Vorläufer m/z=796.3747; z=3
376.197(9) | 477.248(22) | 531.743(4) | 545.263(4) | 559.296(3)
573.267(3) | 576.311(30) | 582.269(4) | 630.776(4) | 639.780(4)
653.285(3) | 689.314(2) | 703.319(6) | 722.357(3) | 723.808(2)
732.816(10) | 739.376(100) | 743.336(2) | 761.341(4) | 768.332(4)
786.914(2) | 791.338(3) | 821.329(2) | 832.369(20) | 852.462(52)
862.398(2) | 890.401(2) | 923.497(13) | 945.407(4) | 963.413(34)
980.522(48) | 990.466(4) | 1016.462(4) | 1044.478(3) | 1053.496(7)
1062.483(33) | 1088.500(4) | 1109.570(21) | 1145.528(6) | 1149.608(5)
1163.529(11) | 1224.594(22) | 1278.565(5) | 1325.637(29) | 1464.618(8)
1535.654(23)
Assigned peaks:
y3+	376.197
y4+	477.248
y5+	576.311
y6+	739.376
y7+	852.462
y8+	923.497
y9+	980.522
y10+	1109.570
y11+	1224.594
y12+	1325.637
b5+	545.263
b7+	703.319
b8+	832.369
b9+	963.413
b10+	1062.483
b10++	531.743
b11+	1163.529
b11++	582.269
b12+	1278.565
b12++	639.780
b14+	1464.618
b14++	732.816
b15+	1535.654
b15++	768.332
y6-NH3+	722.357
b9-H2O+	945.407
b10-H2O+	1044.478
b11-H2O+	1145.528
b11-H2O++	573.267
b12-H2O++	630.776
b14-H2O++	723.808
Assignment: ATEDKSAEMVTDEGAIYVTSNR, 99%
Precursor error: +2.7 ppm; Share of listed intensity explained: 92%; Bonds covered: 14 of 21; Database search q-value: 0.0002; Measured neutral mass: 2386.102 Da

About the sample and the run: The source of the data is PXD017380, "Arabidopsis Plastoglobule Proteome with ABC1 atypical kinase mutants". The sample analysed here came from Arabidopsis thaliana. The sample: strain: Col-0; time: 2.5 weeks growth; medium: soil, 16 hour photoperiod. For digestion, trypsin was used. Tandem mass spectra were obtained on Q Exactive.